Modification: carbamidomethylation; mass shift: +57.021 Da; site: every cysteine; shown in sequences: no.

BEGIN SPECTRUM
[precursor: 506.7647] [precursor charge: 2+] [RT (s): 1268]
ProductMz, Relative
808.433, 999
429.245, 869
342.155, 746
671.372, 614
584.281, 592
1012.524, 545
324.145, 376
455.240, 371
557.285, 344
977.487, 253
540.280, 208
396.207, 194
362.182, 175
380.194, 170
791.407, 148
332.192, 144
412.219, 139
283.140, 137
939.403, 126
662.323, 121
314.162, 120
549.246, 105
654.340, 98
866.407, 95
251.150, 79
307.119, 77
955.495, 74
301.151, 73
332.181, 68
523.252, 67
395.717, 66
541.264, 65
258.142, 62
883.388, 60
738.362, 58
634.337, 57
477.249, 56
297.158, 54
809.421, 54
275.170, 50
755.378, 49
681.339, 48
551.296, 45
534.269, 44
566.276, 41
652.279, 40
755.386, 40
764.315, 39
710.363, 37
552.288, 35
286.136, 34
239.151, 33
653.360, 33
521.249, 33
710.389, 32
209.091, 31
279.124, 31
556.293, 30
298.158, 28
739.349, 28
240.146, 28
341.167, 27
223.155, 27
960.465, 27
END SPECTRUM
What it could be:
#1 GFHLEPGQK 99%
Formula: C46H69N13O13 | Theoretical neutral mass: 1011.5138 Da | Matched intensity: 78% | Species: Caulobacter vibrioides | Precursor neutral mass: 1011.515 Da | Stretches of unproven order: none
What each peak is:
223.155 → int. HL-CO
251.150 → int. HL
258.142 → y2-NH3
275.170 → y2
283.140 → int. PGQ
314.162 → a3
324.145 → b3-H2O
332.192 → y3
341.167 → b6²⁺
342.155 → b3
362.182 → int. HLE-H2O
380.194 → int. HLE
395.717 → y7-H2O²⁺
396.207 → y7-NH3²⁺
412.219 → y4-NH3
429.245 → y4
455.240 → b4
540.280 → y5-H2O
541.264 → y5-NH3
566.276 → b5-H2O
584.281 → b5
653.360 → y6-H2O
654.340 → y6-NH3
671.372 → y6
681.339 → b6
710.363 → a7
738.362 → b7
791.407 → y7-NH3
808.433 → y7
866.407 → b8
955.495 → y8
1012.524 → parent

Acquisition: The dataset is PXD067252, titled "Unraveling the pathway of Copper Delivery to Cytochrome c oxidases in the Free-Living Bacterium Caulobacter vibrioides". The analysed material came from Caulobacter vibrioides NA1000. The sample: strain: NA1000; material: whole cells. The digestion used trypsin. Tandem mass spectra were obtained on timsTOF Pro.